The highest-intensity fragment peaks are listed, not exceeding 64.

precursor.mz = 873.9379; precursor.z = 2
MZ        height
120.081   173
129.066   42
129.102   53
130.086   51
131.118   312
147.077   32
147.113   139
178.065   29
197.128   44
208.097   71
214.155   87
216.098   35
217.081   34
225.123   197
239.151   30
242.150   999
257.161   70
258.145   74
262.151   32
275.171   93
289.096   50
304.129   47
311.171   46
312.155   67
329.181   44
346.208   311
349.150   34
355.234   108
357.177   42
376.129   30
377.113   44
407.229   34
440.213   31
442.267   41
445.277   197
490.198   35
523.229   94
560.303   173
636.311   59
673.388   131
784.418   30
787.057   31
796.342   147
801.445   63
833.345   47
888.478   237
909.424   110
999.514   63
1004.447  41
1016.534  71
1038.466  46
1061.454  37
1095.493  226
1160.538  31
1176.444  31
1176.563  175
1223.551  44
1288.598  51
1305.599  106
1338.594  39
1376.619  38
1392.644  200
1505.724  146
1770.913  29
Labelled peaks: y1-18 = 129.102, y1-17 = 130.086, y1 = 147.113, a2 = 214.155, internal-QS = 216.098, internal-SE = 217.081, b2-17 = 225.123, b2 = 242.150, y2-18 = 257.161, y2-17 = 258.145, y2 = 275.171, internal-C[Carbamidomethyl]Q = 289.096, y3-17 = 329.181, y3 = 346.208, b3 = 355.234, internal-QLD = 357.177, internal-C[Carbamidomethyl]QS = 376.129, internal-SEC[Carbamidomethyl] = 377.113, b4 = 442.267, y4 = 445.277, internal-LSEC[Carbamidomethyl] = 490.198, y5 = 560.303, y6 = 673.388, y7-17 = 784.418, y7 = 801.445, y8 = 888.478, y9-17 = 999.514, y9 = 1016.534, y10 = 1176.563, y11 = 1305.599, y12 = 1392.644, y13 = 1505.724
Candidates, best first:
  LQLSEC[Carbamidomethyl]QSQLDVAQK 99%
Precursor mass error: -0.3 ppm | Intensity explained: 66% | Bonds covered: 13 of 14 | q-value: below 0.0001 | Measured neutral mass: 1745.861 Da | Residues the ladder does not order: L1-Q2
Apparently also in the isolation window: SSFSNQGEIC[Carbamidomethyl]LC[Carbamidomethyl]TSR, 2+, precursor 873.38. Ions: y2 = 262.151, y4 = 523.229, y5 = 636.311, y6 = 796.342, y7 = 909.424, y8 = 1038.466, y9 = 1095.493, y10 = 1223.551

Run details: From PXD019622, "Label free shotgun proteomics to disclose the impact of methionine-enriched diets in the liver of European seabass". Taxon: Dicentrarchus labrax. Recorded for this sample: material: liver; time: 85 days of feeding. Proteins were cut into peptides with trypsin. Note that the instrument was Q Exactive.